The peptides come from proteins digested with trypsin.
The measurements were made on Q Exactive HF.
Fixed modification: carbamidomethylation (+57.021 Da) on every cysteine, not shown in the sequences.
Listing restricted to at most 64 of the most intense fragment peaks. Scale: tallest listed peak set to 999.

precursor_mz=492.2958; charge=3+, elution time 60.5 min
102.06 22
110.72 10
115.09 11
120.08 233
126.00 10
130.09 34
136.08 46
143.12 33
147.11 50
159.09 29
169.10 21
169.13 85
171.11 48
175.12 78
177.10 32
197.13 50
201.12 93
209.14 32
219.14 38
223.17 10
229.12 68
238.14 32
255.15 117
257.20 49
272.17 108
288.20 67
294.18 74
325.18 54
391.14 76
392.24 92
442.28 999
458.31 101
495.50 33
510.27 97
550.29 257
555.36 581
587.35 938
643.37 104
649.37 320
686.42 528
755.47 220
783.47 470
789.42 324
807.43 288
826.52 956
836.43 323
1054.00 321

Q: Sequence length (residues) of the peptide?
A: 14 residues.

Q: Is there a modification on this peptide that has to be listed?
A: No, none.

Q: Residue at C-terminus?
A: R, arginine.

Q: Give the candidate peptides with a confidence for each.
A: VEIAHVASLIGLPR
Match confidence: 0.99

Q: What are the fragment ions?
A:
175.12,y1
272.17,y2
442.28,y4
555.36,y5
755.47,y7
826.52,y8
229.12,b2
550.29,b5
649.37,b6
325.18,b6^2
807.43,b8
255.15,y2-17
789.42,b8-18
201.12,a2
143.12,int(VA-28)
171.11,int(VA)
102.06,immonium E

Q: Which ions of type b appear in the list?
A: b2, b5, b6 and b8.

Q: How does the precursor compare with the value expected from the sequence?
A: The m/z calculates to 492.2962, so the error is -0.8 ppm.

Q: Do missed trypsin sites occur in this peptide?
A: Missed sites: 0.